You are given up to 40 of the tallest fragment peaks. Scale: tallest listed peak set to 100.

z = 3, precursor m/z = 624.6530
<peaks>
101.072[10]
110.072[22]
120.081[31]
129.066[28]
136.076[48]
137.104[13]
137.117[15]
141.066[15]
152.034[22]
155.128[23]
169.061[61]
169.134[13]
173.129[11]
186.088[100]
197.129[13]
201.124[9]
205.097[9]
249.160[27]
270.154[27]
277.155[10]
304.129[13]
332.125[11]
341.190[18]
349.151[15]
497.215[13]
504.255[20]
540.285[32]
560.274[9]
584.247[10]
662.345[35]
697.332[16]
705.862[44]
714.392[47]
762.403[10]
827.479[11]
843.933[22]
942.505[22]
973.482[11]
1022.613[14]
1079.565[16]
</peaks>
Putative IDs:
1) GQYISPFHDIPIYADK[+8.0142], 99%
Mods: a heavy SILAC label on K16
Calculated monoisotopic mass: 1870.9345 Da
Precursor error: +1.4 ppm
Share of listed intensity explained: 80%
Annotated peaks:
186.088 b2+
169.061 b2-NH3+
136.076 Y immonium
714.392 y6+
705.862 y12++
662.345 y11++
540.285 y9++
120.081 F immonium
249.160 YI-CO internal
270.154 y2+
155.128 y1+
110.072 H immonium
942.505 y8+
843.933 y14++
504.255 y4+
341.190 y3+
1079.565 y9+
137.117 y1-H2O+
349.151 b3+
497.215 PFHD internal
827.479 y7+
332.125 b3-NH3+
173.129 IS-CO internal
277.155 YI internal
101.072 Q immonium
762.403 y13++
201.124 IS internal
560.274 PIYAD internal

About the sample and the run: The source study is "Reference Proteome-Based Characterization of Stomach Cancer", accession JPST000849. Sample from Homo sapiens. Recorded for this sample: strain: SNU-1; material: cells; health: stomach cancer; fraction: fraction 7. Proteolysis was carried out with trypsin. For these measurements the instrument was Q Exactive and fragmentation was done by HCD.